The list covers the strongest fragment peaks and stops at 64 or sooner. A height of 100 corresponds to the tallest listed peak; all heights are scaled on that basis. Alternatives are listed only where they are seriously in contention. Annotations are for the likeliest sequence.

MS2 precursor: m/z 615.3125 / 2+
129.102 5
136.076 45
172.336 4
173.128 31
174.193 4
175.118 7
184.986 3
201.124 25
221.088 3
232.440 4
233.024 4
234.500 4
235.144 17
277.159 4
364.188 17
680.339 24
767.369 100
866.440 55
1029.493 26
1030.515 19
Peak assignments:
y_7	767.37
y_8	866.44
imm. Y	136.08
a_2	173.13
y_9	1029.49
b_2	201.12
y_6	680.34
b_3	364.19
y_1	175.12
Best candidate: SLYVSGAFTER
Conf.: 99%
Share of listed intensity explained: 82%
Bond coverage: 5 of 10
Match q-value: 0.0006
Order not shown by the fragments: S1-L2, G6-E10

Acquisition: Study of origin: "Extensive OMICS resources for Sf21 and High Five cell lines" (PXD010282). The study's record names Spodoptera frugiperda and Trichoplusia ni. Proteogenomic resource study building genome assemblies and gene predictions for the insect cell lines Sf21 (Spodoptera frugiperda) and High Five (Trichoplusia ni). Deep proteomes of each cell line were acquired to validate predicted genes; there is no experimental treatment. Sample details: strain: High Five; material: cells; extract: tryptic peptides, high pH reversed-phase prefractionated; method: MaxQuant Andromeda peak list, HCD FTMS. Proteins were subjected to digestion with trypsin. Where isotope peaks gave a fragment's charge, it was converted to its singly charged m/z.